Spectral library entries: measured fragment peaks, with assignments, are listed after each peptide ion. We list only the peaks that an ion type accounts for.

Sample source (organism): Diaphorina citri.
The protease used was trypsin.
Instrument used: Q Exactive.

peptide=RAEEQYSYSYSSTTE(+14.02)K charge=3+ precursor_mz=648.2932
• 136.075(100) imm Y
• 147.113(7) y(1)
• 223.107(23) int(YS-CO)
• 228.146(3) b(2)
• 233.092(4) int(YS-H2O)
• 240.097(2) int(EQ-H2O)
• 251.102(11) int(YS)
• 258.109(3) int(EQ)
• 272.159(4) y(2)-H2O
• 290.171(5) y(2)
• 357.188(4) b(3)
• 389.179(4) b(6)++
• 391.218(6) y(3)
• 423.689(4) b(7)-H2O++
• 458.235(5) a(4)
• 486.230(15) b(4)
• 492.268(5) y(4)
• 579.296(12) y(5)
• 586.293(5) a(5)
• 614.289(40) b(5)
• 666.328(27) y(6)
• 749.361(9) a(6)
• 777.350(15) b(6)
• 829.395(17) y(7)
• 836.389(6) a(7)
• 846.372(19) b(7)-H2O
• 864.377(15) b(7)
• 898.404(3) y(8)-H2O
• 916.421(21) y(8)
• 999.456(4) a(8)
• 1027.452(7) b(8)
• 1079.480(10) y(9)
• 1096.468(6) b(9)-H2O
• 1114.474(4) b(9)
• 1166.508(5) y(10)
Match confidence: 90%